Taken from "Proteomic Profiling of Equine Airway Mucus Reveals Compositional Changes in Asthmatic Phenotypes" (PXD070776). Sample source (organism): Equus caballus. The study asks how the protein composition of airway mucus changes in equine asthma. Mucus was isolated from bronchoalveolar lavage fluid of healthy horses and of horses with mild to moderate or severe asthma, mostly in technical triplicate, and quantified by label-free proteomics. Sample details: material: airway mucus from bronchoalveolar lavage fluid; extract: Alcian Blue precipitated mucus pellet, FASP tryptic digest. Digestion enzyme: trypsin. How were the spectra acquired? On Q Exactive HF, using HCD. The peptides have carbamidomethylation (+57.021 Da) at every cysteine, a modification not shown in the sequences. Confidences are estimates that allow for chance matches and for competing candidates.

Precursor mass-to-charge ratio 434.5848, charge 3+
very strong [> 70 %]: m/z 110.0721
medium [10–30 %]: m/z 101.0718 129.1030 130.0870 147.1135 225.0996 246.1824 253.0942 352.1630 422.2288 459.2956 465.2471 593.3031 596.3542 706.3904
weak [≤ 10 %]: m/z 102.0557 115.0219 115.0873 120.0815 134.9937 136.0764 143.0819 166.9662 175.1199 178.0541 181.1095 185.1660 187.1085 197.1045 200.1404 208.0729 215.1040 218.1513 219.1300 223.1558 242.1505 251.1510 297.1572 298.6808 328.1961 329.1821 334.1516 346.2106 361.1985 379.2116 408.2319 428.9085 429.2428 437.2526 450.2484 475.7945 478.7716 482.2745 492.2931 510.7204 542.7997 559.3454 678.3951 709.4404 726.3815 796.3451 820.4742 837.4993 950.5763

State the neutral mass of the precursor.
1300.733 Da, which is the difference m/z − 1.00728 multiplied by 3.

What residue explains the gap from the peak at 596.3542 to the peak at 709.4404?
The spacing comes out at 113.0862. That corresponds to leucine or isoleucine (L/I), residue mass 113.0841.

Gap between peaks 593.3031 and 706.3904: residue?
Measured gap 113.0873 versus residue mass 113.0841: a match to leucine or isoleucine (L/I).

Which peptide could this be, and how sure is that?
HDVIQLHLQAK [firm]

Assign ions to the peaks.
101.07 = imm Q; 110.07 = imm H; 129.10 = y1-H2O; 130.09 = y1-NH3; 147.11 = y1; 187.11 = int. DV-CO; 200.14 = y2-H2O; 215.10 = int. DV; 218.15 = y2; 223.16 = int. LH-CO; 225.10 = a2; 242.15 = int. IQ; 251.15 = int. LH; 253.09 = b2; 297.16 = b5 2+; 298.68 = y5 2+; 329.18 = y3-NH3; 334.15 = b3-H2O; 346.21 = y3; 352.16 = b3; 379.21 = int. QLH; 422.23 = b7 2+; 428.91 = p-NH3 3+; 429.24 = p-NH3 3+ 13C; 437.25 = a4; 450.25 = int. HLQA; 459.30 = y4; 465.25 = b4; 475.79 = y8 2+; 478.77 = b8 2+; 492.29 = int. IQLH; 542.80 = b9 2+; 593.30 = b5; 596.35 = y5; 678.40 = a6; 706.39 = b6; 709.44 = y6; 820.47 = y7-NH3; 837.50 = y7; 950.58 = y8

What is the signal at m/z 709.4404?
m/z 709.4404 is labelled y6, which refers to the last 6 residues (LHLQAK), charge 1+.

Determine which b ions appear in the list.
b2, b3, b4, b5, b6, b7, b8 and b9.

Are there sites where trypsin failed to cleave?
Zero missed sites.

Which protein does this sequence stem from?
Lipid-binding serum glycoprotein N-terminal domain-containing protein (LOC106781244, F6TY91), residues 262 to 272 (not unique: other genes encoding it, 1).